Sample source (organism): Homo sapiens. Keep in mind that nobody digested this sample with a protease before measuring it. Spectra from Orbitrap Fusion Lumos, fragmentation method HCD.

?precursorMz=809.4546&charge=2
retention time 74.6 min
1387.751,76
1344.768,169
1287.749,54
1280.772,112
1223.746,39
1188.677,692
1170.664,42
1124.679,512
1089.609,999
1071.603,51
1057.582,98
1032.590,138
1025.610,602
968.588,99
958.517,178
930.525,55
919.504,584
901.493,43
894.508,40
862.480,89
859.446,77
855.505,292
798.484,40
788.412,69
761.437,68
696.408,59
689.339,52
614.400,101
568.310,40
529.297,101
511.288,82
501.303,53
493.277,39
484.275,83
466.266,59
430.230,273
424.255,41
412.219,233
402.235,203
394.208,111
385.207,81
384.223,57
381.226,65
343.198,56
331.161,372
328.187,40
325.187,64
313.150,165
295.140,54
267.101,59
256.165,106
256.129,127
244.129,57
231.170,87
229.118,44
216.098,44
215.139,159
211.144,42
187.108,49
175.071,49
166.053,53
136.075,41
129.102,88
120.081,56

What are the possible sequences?
SSVGVVGLGTM[Oxidation]GRGIVI
Certainty: high, 99%

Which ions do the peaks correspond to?
231.17  y2
614.40  y6
761.44  y7
862.48  y8
919.50  y9
1032.59  y10
1089.61  y11
1188.68  y12
1287.75  y13
1344.77  y14
175.07  b2
331.16  b4
430.23  b5
529.30  b6
798.48  y8-CH4SO
855.51  y9-CH4SO
901.49  y9-H2O
968.59  y10-CH4SO
1025.61  y11-CH4SO
1071.60  y11-H2O
1124.68  y12-CH4SO
1170.66  y12-H2O
1223.75  y13-CH4SO
1280.77  y14-CH4SO
256.13  b3-H2O
313.15  b4-H2O
412.22  b5-H2O
511.29  b6-H2O
568.31  b7-H2O
402.24  a5
501.30  a6
187.11  internal SV
244.13  internal SVG
256.17  internal VGV
343.20  internal SVGV

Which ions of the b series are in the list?
b2, b4, b5 and b6.

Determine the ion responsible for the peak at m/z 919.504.
The ion observed at m/z 919.504 is y9. It represents the last 9 residues (GTMGRGIVI), charge 1+.